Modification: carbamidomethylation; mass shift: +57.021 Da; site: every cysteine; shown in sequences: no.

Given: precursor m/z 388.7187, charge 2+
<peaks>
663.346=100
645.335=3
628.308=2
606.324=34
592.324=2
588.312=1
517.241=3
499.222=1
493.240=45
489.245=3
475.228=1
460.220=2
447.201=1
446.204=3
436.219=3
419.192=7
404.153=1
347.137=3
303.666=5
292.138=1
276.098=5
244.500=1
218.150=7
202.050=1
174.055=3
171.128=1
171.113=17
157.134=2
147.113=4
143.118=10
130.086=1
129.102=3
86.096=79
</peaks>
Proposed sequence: LGLGW(+31.99)AK, fairly high, 90%
Modifications: dioxidation on W5
Backbone bonds with an ion: 6 of 6
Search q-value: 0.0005
Observed mass: 775.423 Da
Order not fixed by the main ion series: none
Assigned peaks:
  86.096 imm(L/I)
  129.102 y(1)-H2O
  130.086 y(1)-NH3
  143.118 a(2)
  147.113 y(1)
  171.113 b(2)
  218.150 y(2)
  276.098 internal GW(+31.99)
  303.666 y(5)++
  347.137 internal GW(+31.99)A
  419.192 y(3)-NH3
  436.219 y(3)
  446.204 internal GLGW(+31.99)
  460.220 internal LGW(+31.99)A
  475.228 y(4)-H2O
  493.240 y(4)
  606.324 y(5)
  663.346 y(6)

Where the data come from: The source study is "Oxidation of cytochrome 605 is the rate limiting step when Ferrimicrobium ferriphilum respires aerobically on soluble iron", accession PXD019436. Organism(s): Ferrimicrobium acidiphilum DSM 19497. Experimental condition: strain: DSM 19497; material: cells. The protein sample was treated with trypsin for digestion. Measured on Orbitrap Fusion (HCD).